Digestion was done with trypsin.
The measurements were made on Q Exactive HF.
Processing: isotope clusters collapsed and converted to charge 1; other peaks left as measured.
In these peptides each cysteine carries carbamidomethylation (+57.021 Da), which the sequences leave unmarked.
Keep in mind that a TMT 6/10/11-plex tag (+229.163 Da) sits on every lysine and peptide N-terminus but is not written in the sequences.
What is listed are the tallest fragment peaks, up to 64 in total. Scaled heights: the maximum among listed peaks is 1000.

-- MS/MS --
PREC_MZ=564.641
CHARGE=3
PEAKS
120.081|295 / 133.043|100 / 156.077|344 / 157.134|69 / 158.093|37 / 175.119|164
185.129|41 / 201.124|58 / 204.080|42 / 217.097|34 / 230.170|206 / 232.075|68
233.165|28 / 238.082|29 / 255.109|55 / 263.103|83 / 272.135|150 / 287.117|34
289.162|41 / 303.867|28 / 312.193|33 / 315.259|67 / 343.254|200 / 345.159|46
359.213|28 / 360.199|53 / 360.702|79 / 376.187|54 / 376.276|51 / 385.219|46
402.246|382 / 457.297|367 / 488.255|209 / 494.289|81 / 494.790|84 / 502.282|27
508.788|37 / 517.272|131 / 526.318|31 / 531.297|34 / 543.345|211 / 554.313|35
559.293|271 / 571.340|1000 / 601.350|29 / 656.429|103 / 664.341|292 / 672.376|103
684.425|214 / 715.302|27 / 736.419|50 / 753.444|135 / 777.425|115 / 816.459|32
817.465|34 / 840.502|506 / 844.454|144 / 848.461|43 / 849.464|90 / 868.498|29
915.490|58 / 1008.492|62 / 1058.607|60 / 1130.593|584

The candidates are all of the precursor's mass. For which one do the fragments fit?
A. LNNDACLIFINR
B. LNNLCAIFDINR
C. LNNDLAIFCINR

The answer is B. Matched b and y ions: 6 for A, 14 for B and 6 for C.

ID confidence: confident
Peak annotations: 571.340 is b(3)+; 402.246 is y(3)+; 457.297 is b(2)+; 120.081 is immonium F; 664.341 is y(5)+; 684.425 is b(4)+; 543.345 is a(3)+; 230.170 is intact tag; 343.254 is b(1)+; 175.119 is y(1)+; 272.135 is y(2)-NH3+; 844.454 is b(5)+; 517.272 is y(4)+; 777.425 is y(6)+; 656.429 is a(4)+; 133.043 is immonium C(cam); 263.103 is internal FD; 157.134 is internal AI-CO; 232.075 is internal CA; 315.259 is a(1)+; 1008.492 is y(8)+; 915.490 is b(6)+; 376.187 is internal IFD; 345.159 is internal LCA; 385.219 is y(3)-NH3+; 848.461 is y(7)+; 204.080 is internal CA-CO; 289.162 is y(2)+; 185.129 is internal AI; 158.093 is y(1)-NH3+; 554.313 is b(3)-NH3+; 816.459 is a(5)+